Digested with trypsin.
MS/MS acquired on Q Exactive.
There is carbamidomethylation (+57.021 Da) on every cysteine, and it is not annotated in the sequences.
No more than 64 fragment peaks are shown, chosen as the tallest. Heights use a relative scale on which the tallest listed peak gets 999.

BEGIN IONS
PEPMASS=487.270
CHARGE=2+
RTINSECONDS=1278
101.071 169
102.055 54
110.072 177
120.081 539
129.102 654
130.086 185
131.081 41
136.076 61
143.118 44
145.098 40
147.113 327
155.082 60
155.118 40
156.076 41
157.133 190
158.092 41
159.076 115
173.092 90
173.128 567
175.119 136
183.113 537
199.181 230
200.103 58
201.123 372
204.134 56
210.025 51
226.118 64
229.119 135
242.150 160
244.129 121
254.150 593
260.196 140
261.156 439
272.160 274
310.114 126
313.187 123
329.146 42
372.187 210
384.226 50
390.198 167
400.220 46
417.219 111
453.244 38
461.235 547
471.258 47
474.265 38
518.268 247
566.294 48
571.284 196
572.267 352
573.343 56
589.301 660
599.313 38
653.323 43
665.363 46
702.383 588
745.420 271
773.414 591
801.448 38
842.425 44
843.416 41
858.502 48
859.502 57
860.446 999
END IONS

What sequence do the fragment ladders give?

Precursor m/z 487.270, charge 2+, neutral mass 972.525 Da.

Reading from the C-terminal end, the y series starts at water plus a proton (19.018):
y1 147.113: +128.095 = K
y2 261.156: +114.043 = N
y3 390.198: +129.042 = E
y4 461.235: +71.037 = A
y6 702.383: +241.148 = a gap (could be L/I + Q, in either order)
y7 773.414: +71.031 = A
y8 860.446: +87.032 = S
From the end of the y ladder to the whole peptide (MH+): 113.09 = L/I

For the b series, read from the N-terminus and start from a proton (1.007):
b2 201.123: +200.116 = a gap (could be L/I + S, or T + V, in either order)
b3 272.160: +71.037 = A

That gives LSA{241.148}AENK; these steps do not settle the rest. Mass does not tell L from I, so L stands for either.

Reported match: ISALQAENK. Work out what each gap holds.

241.148 Da is LQ, whose residues add up to 241.143.
The peptide's calculated mass is 972.524 Da.

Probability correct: 99%
Peak identities: Imm-Q at 101.071, Imm-E at 102.055, y1-H2O at 129.102, y1-NH3 at 130.086, int SA-CO at 131.081, y1 at 147.113, int SA at 159.076, a2 at 173.128, b2-H2O at 183.113, int QA at 200.103, b2 at 201.123, int LQ at 242.150, y2-NH3 at 244.129, b3-H2O at 254.150, y2 at 261.156, b3 at 272.160, int ALQ at 313.187, int QAE at 329.146, y3-H2O at 372.187, int ALQA at 384.226, y3 at 390.198, int SALQ at 400.220, y4 at 461.235, y5-H2O at 571.284, y5-NH3 at 572.267, y6 at 702.383, y7 at 773.414, y8-NH3 at 843.416, y8 at 860.446